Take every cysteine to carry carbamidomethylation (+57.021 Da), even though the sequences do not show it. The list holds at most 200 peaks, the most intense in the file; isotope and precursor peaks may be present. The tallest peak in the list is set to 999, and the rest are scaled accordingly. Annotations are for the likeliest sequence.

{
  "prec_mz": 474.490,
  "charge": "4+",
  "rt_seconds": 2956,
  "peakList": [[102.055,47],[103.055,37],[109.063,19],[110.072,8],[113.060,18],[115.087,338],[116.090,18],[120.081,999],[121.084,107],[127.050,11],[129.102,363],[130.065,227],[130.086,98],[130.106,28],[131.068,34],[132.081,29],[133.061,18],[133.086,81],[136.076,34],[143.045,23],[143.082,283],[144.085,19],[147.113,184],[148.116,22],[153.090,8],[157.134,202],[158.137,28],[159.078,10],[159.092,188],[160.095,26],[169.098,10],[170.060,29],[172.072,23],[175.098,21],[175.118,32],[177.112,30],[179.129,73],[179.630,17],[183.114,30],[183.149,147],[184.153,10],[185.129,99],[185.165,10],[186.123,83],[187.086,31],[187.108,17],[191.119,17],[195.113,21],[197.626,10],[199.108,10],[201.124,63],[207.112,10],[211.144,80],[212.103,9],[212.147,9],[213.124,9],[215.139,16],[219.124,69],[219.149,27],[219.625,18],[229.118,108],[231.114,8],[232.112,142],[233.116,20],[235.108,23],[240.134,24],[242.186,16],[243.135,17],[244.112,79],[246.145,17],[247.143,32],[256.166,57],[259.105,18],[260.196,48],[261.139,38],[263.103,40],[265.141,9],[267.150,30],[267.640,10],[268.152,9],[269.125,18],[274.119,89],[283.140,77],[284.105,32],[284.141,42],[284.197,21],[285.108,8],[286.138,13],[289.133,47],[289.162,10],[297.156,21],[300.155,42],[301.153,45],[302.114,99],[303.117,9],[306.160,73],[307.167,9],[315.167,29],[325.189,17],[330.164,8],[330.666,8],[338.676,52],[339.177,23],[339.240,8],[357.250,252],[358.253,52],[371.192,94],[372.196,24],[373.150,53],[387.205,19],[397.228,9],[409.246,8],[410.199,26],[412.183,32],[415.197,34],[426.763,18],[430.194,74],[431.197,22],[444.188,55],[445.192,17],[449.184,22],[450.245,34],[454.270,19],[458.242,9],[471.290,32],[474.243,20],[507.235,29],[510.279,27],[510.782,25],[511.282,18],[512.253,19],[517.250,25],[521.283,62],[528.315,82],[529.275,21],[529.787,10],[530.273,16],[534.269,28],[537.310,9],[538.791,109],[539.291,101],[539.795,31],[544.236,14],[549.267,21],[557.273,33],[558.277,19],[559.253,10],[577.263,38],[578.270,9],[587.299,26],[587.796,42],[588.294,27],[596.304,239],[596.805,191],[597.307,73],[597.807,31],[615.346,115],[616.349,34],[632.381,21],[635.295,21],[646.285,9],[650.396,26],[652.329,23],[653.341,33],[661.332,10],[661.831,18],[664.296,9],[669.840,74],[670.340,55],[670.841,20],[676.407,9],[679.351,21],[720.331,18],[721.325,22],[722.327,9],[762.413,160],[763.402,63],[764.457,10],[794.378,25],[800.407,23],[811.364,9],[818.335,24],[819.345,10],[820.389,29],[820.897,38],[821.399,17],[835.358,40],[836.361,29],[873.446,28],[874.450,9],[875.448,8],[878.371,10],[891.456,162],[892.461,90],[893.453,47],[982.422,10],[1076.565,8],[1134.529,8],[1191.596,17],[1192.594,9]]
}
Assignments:
ion	m/z
y1	147.113
y2	260.196
y3	357.250
y3^2	179.129
y4	471.290
y5	528.315
y6	615.346
y7	762.413
y8	891.456
y9^2	510.279
y10	1076.565
y10^2	538.791
y11	1191.596
y11^2	596.304
y12^2	669.840
y14^2	820.389
b2	143.082
b3	256.166
b4	371.192
b5	557.273
y1-H2O	129.102
y1-NH3	130.086
y2-H2O	242.186
y3-H2O	339.240
y4-NH3	454.270
y8-H2O	873.446
y10-H2O^2	529.787
y11-H2O^2	587.299
y11-NH3^2	587.796
y12-NH3^2	661.332
a2	115.087
a5	529.275
int(GN)	172.072
int(PI-CO)	183.149
int(GK)	186.123
int(ID-CO)	201.124
int(FS-CO)	207.112
int(PI)	211.144
int(NP)	212.103
int(ID)	229.118
int(FS)	235.108
int(SGN)	259.105
int(FD)	263.103
int(GNP)	269.125
int(DW-CO)	274.119
int(GKE-H2O)	297.156
int(AID)	300.155
int(DGK)	301.153
int(DW)	302.114
int(GKE)	315.167
int(NPI)	325.189
int(IDW)	415.197
int(DGKE)	430.194
int(DWF)	449.184
imm(E)	102.055
imm(F)	120.081
imm(W)	159.092
a2 13C	116.090
imm(F) 13C	121.084
y1-H2O 13C	130.106
b2 13C	144.085
y1 13C	148.116
imm(W) 13C	160.095
y3^2 13C	179.630
int(PI-CO) 13C	184.153
int(PI) 13C	212.147
int(DW) 13C	303.117
y3 13C	358.253
b4 13C	372.196
int(DGKE) 13C	431.197
y9^2 13C	510.782
y9^2 13C2	511.282
y10^2 13C	539.291
y10^2 13C2	539.795
b5 13C	558.277
y11-NH3^2 13C	588.294
y11^2 13C	596.805
y11^2 13C2	597.307
y11^2 13C3	597.807
y6 13C	616.349
y12^2 13C	670.340
y12^2 13C2	670.841
y14^2 13C	820.897
y14^2 13C2	821.399
y8-H2O 13C	874.450
y8-H2O 13C2	875.448
y8 13C	892.461
y11 13C	1192.594
Shortlist: {"AAIDWFDGKEFSGNPIK": 0.99}
Elemental formula: C88H127N21O26
Intensity explained: 67%
Bond coverage: 15 of 16
Neutral mass: 1893.931 Da
Order taken from the database: none
Probable co-eluting peptide: AIVFVVDSAAFQR (3+, m/z 474.93): y1 175.118, b2 185.129, b3 284.197, y3 450.245, y4 521.283, y6 679.351, y7 794.378, y8 893.453

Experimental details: Taxon: Homo sapiens. Conditions of this sample: strain: HEK293T; medium: DMEM with 10% fetal calf serum and 2 mM glutamine; method: Q Exactive, HCD, label-free. The protein sample was treated with trypsin for digestion. Which fragmentation method? HCD.